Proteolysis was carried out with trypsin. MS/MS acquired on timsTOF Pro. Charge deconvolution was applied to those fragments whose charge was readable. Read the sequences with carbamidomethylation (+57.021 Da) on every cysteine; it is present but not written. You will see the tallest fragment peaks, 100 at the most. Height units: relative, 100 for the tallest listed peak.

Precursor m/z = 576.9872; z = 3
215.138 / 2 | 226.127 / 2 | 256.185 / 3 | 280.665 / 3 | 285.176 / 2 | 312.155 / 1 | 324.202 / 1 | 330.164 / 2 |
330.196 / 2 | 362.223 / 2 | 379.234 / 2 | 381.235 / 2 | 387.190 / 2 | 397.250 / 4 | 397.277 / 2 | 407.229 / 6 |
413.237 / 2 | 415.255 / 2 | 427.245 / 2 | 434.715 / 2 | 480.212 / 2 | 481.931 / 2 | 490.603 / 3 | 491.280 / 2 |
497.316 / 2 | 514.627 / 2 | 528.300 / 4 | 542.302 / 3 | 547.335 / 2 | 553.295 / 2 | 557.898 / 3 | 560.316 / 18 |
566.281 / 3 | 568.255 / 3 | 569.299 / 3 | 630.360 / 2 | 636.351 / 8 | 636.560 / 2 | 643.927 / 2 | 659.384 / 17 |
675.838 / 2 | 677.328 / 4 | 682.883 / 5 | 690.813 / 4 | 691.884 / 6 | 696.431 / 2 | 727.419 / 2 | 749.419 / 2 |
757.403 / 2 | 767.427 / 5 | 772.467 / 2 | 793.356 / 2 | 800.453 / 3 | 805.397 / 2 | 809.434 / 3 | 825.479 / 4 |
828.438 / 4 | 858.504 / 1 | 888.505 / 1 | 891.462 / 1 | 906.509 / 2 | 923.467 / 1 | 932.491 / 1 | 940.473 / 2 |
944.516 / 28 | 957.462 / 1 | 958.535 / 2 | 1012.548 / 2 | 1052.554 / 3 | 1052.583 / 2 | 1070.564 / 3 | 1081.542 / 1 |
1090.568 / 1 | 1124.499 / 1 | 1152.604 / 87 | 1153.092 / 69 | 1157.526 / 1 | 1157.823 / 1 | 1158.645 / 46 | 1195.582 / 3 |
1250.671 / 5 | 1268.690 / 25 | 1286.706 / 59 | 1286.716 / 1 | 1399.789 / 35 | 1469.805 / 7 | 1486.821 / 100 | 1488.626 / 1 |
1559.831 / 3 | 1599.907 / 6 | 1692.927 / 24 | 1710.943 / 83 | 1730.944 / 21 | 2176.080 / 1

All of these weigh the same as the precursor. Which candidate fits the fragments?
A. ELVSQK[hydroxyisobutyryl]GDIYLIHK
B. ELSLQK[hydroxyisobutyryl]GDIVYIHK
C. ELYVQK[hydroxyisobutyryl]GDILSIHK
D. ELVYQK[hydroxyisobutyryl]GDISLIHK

The answer is ELSLQK[hydroxyisobutyryl]GDIVYIHK, option B. Counting the matched b and y ions gives 6 for A, 15 for B, 6 for C and 6 for D.

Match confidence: 90%
Interpreted peaks: 1486.821 [y12]; 1152.604 [b10-NH3]; 1286.706 [y10]; 1158.645 [y9]; 1399.789 [y11]; 944.516 [y8]; 1268.690 [y10-H2O]; 560.316 [y4]; 659.384 [y5]; 1469.805 [y12-NH3]; 691.884 [y11-NH3²⁺]; 1599.907 [y13]; 767.427 [b6-H2O]; 397.250 [y3]; 1052.554 [b9-H2O]; 542.302 [y4-H2O]; 1070.564 [b9]; 800.453 [y13²⁺]; 280.665 [y4²⁺]; 553.295 [b5-H2O]; 772.467 [y6]; 330.196 [y5²⁺]; 215.138 [a2]; 330.164 [b3]; 312.155 [b3-H2O]